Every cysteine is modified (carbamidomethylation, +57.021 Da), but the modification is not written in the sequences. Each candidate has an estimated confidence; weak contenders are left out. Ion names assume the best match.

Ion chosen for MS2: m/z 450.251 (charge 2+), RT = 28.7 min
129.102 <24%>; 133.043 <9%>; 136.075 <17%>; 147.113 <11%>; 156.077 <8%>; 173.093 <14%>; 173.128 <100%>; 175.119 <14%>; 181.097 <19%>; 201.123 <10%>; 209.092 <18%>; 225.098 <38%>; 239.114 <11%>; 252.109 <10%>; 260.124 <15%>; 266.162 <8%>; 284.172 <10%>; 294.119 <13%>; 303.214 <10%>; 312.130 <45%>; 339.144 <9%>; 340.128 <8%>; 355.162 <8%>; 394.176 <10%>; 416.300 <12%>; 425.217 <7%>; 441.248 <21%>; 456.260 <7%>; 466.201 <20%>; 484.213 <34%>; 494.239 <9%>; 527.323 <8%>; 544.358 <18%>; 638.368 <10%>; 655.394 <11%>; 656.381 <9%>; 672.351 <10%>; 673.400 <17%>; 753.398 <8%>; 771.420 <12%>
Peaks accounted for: y1 +K at 147.113, y2 +R at 303.214, y3 +L at 416.300, y4 +Q at 544.358, y5 +E at 673.400, b4 at 484.213, b6 +LR at 753.398, y1-18 at 129.102, y4-17 at 527.323, y5-18 at 655.394, y5-17 at 656.381, b2-18 at 209.092, b4-18 at 466.201, prec-18^2 at 441.248, int. PEQ at 355.162
Hits:
- EPEQLRK - confident, 99%
Modifications: none
Share of listed intensity explained: 35%
Bonds covered: 5 of 6
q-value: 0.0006

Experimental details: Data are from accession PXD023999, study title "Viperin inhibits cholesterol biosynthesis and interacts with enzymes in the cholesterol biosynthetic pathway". The sample was prepared from Homo sapiens. The study asks how the antiviral protein viperin affects cholesterol biosynthesis and which proteins it binds. FLAG-tagged viperin or empty vector was expressed in HEK293T cells, and anti-FLAG immunoprecipitates were analysed by label-free proteomics in triplicate to define the viperin interactome. Recorded for this sample: strain: HEK293T; material: cells; genotype: 3x-FLAG empty vector; treatment: anti-FLAG pull-down; extract: anti-FLAG immunoprecipitation. Enzyme: trypsin. The fragmentation method was HCD, and the measurements were made on Orbitrap Fusion.